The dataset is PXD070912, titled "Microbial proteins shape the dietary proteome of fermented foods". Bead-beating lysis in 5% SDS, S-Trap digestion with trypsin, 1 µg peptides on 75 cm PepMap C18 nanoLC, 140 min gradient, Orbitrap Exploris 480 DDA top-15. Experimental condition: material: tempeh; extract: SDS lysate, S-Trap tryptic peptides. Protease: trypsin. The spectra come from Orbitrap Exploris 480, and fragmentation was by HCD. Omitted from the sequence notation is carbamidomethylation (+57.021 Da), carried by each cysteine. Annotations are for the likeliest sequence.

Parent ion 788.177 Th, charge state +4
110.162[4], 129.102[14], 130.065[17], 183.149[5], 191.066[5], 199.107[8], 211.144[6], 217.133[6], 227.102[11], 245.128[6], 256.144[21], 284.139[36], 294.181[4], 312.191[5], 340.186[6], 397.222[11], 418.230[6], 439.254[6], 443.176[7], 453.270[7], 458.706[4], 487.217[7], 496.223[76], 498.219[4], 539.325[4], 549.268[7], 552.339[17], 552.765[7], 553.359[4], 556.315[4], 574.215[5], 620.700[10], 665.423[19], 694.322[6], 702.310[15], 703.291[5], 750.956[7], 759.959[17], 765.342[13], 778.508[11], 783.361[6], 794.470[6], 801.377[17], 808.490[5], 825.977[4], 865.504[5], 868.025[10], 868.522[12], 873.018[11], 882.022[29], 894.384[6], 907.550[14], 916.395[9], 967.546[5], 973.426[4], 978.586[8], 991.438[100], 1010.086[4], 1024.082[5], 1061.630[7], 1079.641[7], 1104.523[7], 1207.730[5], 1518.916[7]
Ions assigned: 183.149 [a2], 191.066 [y2], 199.107 [internal PT], 211.144 [b2], 217.133 [internal PF-CO], 227.102 [internal PE], 245.128 [internal PF], 256.144 [internal PW-CO], 284.139 [internal PW], 294.181 [internal PTL-H2O], 312.191 [internal PTL], 340.186 [internal PIE], 397.222 [internal PWL], 418.230 [y4], 439.254 [internal PIEV], 443.176 [internal PETD], 453.270 [b4], 487.217 [y9-H2O++], 496.223 [y9++], 549.268 [y5], 552.339 [b5], 552.765 [y10++], 556.315 [internal PTLPF], 574.215 [internal PETDM], 665.423 [b6], 702.310 [internal PETDMK], 750.956 [b14-H2O++], 759.959 [b14++], 765.342 [y7], 778.508 [b7], 808.490 [b15++], 873.018 [b16-H2O++], 882.022 [b16++], 894.384 [y8], 907.550 [b8], 973.426 [y9-H2O], 978.586 [b9], 991.438 [y9], 1061.630 [b10-H2O], 1079.641 [b10], 1104.523 [y10], 1207.730 [b11], 1518.916 [b14]
Peptide matches: {"IPIEVLLEATKPTLPFPWLPETDMKVDG": "98%"}
Theoretical neutral mass: 3148.6770 Da; Matched intensity: 78%; Bonds covered: 19 of 27; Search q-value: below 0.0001; Precursor neutral mass: 3148.679 Da